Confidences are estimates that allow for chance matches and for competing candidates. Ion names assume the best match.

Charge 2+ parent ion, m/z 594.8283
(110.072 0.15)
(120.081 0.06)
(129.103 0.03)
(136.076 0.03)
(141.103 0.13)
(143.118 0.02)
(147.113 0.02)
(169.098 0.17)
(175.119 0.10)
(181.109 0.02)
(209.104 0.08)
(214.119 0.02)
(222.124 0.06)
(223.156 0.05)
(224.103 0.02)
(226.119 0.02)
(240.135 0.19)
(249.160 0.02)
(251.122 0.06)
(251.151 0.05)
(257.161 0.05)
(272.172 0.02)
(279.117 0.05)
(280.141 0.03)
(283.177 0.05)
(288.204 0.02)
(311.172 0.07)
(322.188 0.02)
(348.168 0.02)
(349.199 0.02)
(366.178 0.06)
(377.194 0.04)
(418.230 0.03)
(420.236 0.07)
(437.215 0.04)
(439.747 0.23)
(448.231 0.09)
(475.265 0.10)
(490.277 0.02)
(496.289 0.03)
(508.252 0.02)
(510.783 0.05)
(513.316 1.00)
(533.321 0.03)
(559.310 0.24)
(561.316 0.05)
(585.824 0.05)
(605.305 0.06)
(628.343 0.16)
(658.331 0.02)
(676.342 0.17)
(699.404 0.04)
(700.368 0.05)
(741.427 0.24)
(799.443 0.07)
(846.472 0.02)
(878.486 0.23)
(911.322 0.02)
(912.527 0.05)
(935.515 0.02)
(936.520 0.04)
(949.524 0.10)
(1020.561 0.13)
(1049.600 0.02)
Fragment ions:
175.119	y1 +R
288.204	y2 +L
513.316	y4 +PQ
628.343	y5 +D
741.427	y6 +L
878.486	y7 +H
439.747	y7++
949.524	y8 +A
475.265	y8++
1020.561	y9 +A
510.783	y9++
559.310	y10++ +P
169.098	b2 +AP
240.135	b3 +A
311.172	b4 +A
448.231	b5 +H
561.316	b6 +L
676.342	b7 +D
496.289	y4-NH3
222.124	b3-H2O
658.331	b7-H2O
141.103	a2
283.177	a4
420.236	a5
533.321	a6
585.824	precursor-H2O++
181.109	internal AH-CO
209.104	internal AH
223.156	internal HL-CO
226.119	internal PQ
251.151	internal HL
280.141	internal AAH
322.188	internal AHL
366.178	internal HLD
377.194	internal PAAH
437.215	internal AHLD
490.277	internal PAAHL
605.305	internal PAAHLD
110.072	immonium H
First choice: APAAHLDPQLR - 0.99
Calculated mass: 1187.6411 Da
Precursor error: +0.8 ppm
Bonds covered: 9 of 10
Species: Homo sapiens
Neutral mass: 1187.642 Da

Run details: Origin (species): Homo sapiens. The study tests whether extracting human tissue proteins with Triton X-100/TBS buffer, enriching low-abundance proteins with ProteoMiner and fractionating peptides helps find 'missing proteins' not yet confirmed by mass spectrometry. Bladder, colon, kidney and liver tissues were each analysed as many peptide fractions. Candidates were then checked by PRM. Recorded for this sample: material: kidney tissue; method: LC-MS/MS, Q Exactive HF. The fragmentation method was HCD.